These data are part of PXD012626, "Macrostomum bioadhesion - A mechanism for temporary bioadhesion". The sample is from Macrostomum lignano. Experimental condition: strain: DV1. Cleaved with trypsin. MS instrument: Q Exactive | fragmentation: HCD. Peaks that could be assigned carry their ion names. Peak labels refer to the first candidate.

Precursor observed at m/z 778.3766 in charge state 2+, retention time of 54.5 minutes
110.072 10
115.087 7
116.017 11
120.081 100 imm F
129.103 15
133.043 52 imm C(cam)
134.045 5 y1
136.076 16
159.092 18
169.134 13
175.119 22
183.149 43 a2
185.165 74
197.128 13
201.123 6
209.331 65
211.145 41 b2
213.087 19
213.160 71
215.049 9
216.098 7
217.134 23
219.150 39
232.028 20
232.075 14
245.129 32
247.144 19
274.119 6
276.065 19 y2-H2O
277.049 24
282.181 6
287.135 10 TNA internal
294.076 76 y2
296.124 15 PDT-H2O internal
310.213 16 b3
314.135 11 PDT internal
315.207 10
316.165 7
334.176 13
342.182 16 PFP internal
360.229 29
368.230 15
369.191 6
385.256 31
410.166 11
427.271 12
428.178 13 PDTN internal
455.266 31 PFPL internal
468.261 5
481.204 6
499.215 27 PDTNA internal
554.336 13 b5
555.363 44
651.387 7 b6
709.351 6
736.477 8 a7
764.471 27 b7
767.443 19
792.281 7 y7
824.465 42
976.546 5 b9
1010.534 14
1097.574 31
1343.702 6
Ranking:
1. IPVPFPLPDTNAC(cam)D (99%)
Modifications: carbamidomethylation on C13
Chemical formula: C70H106N16O22S
Theoretical neutral mass: 1554.7388 Da
Precursor mass error: -0.1 ppm
Share of listed intensity explained: 39%
Backbone bonds with an ion: 8 of 13
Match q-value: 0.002
Neutral mass: 1554.739 Da
Termini: one end was not made by the enzyme